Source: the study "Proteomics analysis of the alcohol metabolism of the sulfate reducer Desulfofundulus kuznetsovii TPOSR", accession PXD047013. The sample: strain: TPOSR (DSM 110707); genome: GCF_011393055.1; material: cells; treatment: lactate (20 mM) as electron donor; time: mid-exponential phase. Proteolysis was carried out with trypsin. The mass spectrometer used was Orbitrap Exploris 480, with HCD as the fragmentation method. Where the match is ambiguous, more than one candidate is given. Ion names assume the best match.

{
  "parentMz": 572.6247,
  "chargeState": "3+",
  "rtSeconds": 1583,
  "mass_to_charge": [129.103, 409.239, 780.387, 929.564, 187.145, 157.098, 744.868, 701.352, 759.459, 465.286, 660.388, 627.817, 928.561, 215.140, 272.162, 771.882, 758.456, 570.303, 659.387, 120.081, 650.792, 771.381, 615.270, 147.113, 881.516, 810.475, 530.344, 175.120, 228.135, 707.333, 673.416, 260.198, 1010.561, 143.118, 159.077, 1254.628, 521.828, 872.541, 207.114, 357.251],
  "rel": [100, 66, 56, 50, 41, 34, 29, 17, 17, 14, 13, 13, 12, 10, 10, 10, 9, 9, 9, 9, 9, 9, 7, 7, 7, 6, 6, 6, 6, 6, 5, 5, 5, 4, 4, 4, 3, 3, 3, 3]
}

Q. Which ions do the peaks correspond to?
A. 120.081 (Imm-F) | 129.103 (a2) | 147.113 (y1) | 157.098 (b2) | 159.077 (internal AS) | 228.135 (b3) | 260.198 (y2) | 570.303 (y9++) | 627.817 (y10++) | 673.416 (y5) | 701.352 (y11++) | 744.868 (y12++) | 771.381 (y13-H2O++) | 771.882 (y13-H2O++ 13C) | 780.387 (y13++) | 810.475 (y6) | 881.516 (y7) | 1010.561 (y8) | 1254.628 (y10)

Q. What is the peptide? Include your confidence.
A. GVASFDEEAHRWALK (99%)

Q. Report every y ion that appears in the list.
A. y1, y2, y5, y6, y7, y8, y9, y10, y11, y12 and y13.

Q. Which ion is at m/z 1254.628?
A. At m/z 1254.628 the ion is y10, which denotes the last 10 residues (DEEAHRWALK), charge 1+.

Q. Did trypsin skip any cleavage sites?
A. 1 in total, after R11.

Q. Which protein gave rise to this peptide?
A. Nicotinamidase/pyrazinamidase (SAMN02745219_00961, A0A1M6DL03, Desulfofundulus thermosubterraneus), residues 152 to 166.